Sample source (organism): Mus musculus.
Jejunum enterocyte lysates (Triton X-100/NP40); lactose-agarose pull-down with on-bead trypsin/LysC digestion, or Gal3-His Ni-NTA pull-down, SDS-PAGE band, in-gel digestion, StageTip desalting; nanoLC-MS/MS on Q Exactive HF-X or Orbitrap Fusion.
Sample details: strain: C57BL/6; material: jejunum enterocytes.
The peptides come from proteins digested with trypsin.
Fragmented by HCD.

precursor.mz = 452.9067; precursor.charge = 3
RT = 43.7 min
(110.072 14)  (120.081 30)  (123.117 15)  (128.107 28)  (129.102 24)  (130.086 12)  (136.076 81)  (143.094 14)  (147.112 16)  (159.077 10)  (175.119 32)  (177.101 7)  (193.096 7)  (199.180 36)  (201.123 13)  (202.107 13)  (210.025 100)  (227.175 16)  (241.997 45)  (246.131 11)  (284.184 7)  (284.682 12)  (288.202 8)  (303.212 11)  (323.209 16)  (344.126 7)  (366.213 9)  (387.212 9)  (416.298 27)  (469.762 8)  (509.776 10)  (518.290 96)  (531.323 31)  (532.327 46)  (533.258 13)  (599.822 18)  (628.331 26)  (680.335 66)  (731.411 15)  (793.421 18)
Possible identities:
- TGYPYRYPALR (confidence 0.99)
Elemental formula: C64H93N17O16; Matched intensity: 29%; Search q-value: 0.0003; Stretches of unproven order: Y5-A9
Explained peaks: 136.076 = imm(Y) | 159.077 = b2+ | 175.119 = y1+ | 288.202 = y2+ | 469.762 = y7++ | 509.776 = y8-NH3++ | 518.290 = y8++ | 599.822 = y9++ | 628.331 = y10++